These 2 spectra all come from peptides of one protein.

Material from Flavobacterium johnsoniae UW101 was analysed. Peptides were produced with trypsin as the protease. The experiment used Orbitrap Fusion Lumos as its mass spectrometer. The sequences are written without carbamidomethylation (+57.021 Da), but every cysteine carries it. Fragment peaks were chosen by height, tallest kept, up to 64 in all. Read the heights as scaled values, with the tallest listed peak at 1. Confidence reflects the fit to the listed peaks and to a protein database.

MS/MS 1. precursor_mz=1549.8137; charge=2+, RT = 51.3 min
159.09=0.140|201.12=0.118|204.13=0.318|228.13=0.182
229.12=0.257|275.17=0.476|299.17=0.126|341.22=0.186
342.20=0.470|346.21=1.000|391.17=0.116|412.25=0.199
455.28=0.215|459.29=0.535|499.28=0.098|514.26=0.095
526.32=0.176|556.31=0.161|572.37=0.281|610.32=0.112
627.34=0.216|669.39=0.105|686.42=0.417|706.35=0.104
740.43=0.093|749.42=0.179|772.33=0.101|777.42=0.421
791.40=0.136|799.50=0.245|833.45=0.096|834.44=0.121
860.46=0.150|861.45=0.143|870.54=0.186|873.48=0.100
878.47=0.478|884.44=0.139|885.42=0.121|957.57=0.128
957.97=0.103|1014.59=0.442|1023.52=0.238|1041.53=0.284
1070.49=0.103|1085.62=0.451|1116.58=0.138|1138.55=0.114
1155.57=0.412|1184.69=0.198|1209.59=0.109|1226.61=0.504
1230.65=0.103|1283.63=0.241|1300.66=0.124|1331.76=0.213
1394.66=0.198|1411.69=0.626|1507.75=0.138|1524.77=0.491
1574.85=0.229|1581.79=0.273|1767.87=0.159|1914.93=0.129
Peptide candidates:
#1 DIILANHTYNAGQIGWFVAGSALNLIAAGK: confident, 99%
Peaks accounted for: 159.09 (imm. W); 201.12 (a2); 204.13 (y2); 228.13 (internal-LN); 229.12 (b2); 275.17 (y3); 299.17 (internal-LAN); 341.22 (internal-LNL); 342.20 (b3); 346.21 (y4); 391.17 (internal-GWF); 412.25 (internal-ILAN); 455.28 (b4); 459.29 (y5); 526.32 (b5); 572.37 (y6); 669.39 (y7-NH3); 686.42 (y7); 749.42 (a7); 777.42 (b7); 791.40 (b15(2+)); 799.50 (y8); 860.46 (b8-H2O); 861.45 (b8-NH3); 870.54 (y9); 878.47 (b8); 884.44 (b16(2+)); 957.57 (y10); 957.97 (b17(2+)); 1014.59 (y11); 1023.52 (b9-H2O); 1041.53 (b9); 1085.62 (y12); 1138.55 (b10-NH3); 1155.57 (b10); 1184.69 (y13); 1209.59 (b11-NH3); 1226.61 (b11); 1283.63 (b12); 1331.76 (y14); 1394.66 (b13-NH3); 1411.69 (b13); 1507.75 (b14-NH3); 1524.77 (b14); 1574.85 (y16); 1581.79 (b15); 1767.87 (b16); 1914.93 (b17)

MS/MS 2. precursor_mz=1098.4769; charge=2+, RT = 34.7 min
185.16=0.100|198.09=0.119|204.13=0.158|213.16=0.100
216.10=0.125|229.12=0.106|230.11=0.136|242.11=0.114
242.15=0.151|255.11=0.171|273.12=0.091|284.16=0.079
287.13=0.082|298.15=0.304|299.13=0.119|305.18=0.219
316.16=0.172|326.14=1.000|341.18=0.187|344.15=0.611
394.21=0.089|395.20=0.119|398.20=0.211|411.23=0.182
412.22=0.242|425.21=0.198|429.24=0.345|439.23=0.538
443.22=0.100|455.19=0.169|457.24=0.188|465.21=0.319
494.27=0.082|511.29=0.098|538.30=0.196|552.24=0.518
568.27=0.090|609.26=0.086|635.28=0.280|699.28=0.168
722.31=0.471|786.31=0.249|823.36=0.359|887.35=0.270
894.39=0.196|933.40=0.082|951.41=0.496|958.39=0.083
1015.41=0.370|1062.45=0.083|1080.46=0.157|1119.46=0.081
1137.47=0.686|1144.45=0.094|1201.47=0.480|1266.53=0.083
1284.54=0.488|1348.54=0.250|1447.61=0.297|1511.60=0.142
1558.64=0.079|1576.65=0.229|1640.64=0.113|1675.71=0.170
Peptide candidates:
#1 GGTGAIVEYFGEGATSM(+15.99)SCTGK: confident, 99%
Peaks accounted for: 185.16 (internal-IV-CO); 198.09 (b3-H2O); 204.13 (y2); 213.16 (internal-IV); 216.10 (b3); 229.12 (internal-VE); 230.11 (internal-TGA); 242.15 (internal-GAI); 255.11 (b4-H2O); 273.12 (b4); 287.13 (internal-GTGA); 305.18 (y3); 316.16 (a5); 326.14 (b5-H2O); 344.15 (b5); 429.24 (a6); 439.23 (b6-H2O); 457.24 (b6); 465.21 (y4); 538.30 (b7-H2O); 552.24 (y5); 635.28 (y6-CH4SO); 699.28 (y6); 722.31 (y7-CH4SO); 786.31 (y7); 823.36 (y8-CH4SO); 887.35 (y8); 894.39 (y9-CH4SO); 951.41 (y10-CH4SO); 958.39 (y9); 1015.41 (y10); 1080.46 (y11-CH4SO); 1137.47 (y12-CH4SO); 1144.45 (y11); 1201.47 (y12); 1284.54 (y13-CH4SO); 1348.54 (y13); 1447.61 (y14-CH4SO); 1511.60 (y14); 1576.65 (y15-CH4SO); 1640.64 (y15); 1675.71 (y16-CH4SO)

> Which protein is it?
Aconitate hydratase A (Fjoh_1952, A5FII8).

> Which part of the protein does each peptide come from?
GGTGAIVEYFGEGATSMSCTGK (238-259), DIILANHTYNAGQIGWFVAGSALNLIAAGK (735-764).

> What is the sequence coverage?
covered=52; length=765 residues; coverage=7%